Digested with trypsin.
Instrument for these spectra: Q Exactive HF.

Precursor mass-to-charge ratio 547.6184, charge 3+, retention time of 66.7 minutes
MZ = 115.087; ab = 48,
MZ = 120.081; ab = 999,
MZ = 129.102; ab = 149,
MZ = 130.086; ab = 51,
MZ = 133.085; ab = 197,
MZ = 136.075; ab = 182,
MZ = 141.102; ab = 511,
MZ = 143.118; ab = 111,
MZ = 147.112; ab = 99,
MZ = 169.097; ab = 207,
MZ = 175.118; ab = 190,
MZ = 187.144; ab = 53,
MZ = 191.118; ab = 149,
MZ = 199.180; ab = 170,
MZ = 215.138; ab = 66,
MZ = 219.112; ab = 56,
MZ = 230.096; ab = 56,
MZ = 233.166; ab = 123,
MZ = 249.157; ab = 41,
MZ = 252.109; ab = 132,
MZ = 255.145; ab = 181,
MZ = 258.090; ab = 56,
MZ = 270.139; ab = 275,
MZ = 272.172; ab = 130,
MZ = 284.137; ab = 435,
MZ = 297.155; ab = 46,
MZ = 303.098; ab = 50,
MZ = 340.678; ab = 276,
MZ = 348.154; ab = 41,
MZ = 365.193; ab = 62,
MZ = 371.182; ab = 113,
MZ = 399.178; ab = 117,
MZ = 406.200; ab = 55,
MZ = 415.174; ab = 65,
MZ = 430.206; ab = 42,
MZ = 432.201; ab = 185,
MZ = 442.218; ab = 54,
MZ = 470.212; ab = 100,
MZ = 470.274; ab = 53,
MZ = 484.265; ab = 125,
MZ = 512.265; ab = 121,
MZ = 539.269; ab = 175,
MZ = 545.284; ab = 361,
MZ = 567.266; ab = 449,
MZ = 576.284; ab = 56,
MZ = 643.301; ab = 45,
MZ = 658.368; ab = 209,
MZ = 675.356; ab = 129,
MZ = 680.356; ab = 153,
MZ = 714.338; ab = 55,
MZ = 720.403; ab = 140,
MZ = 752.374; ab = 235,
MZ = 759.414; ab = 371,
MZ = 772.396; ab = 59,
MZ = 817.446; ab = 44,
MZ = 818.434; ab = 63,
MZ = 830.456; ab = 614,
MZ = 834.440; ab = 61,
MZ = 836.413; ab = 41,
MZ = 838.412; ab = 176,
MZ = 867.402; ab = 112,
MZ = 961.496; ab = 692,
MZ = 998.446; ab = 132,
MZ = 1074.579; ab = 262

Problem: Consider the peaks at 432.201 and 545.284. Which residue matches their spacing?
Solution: Taking the difference yields 113.083, in agreement with leucine or isoleucine (L/I), residue mass 113.084.

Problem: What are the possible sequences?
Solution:
* PAFGGHLMATIIC[+57.0215]PR (0.99)

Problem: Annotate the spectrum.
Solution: imm. F at 120.081 | a(2) at 141.102 | b(2) at 169.097 | y(1) at 175.118 | int TI-28 at 187.144 | int AF-28 at 191.118 | int TI at 215.138 | int AF at 219.112 | int C[+57.0215]P-28 at 230.096 | int GGH at 252.109 | y(2)-17 at 255.145 | int C[+57.0215]P at 258.090 | y(2) at 272.172 | b(6)^2+ at 284.137 | b(7)^2+ at 340.678 | int GGHL at 365.193 | int FGGH at 399.178 | b(8)^2+ at 406.200 | y(3)-17 at 415.174 | b(5) at 430.206 | y(3) at 432.201 | a(6) at 539.269 | y(4) at 545.284 | b(6) at 567.266 | y(5) at 658.368 | b(7) at 680.356 | y(6) at 759.414 | y(14)^2+ at 772.396 | y(7) at 830.456 | y(8) at 961.496 | y(9) at 1074.579

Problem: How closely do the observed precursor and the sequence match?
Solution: The error is +0.4 ppm, given a calculated m/z of 547.6182.

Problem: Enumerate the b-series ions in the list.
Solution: b2, b5, b6, b7 and b8.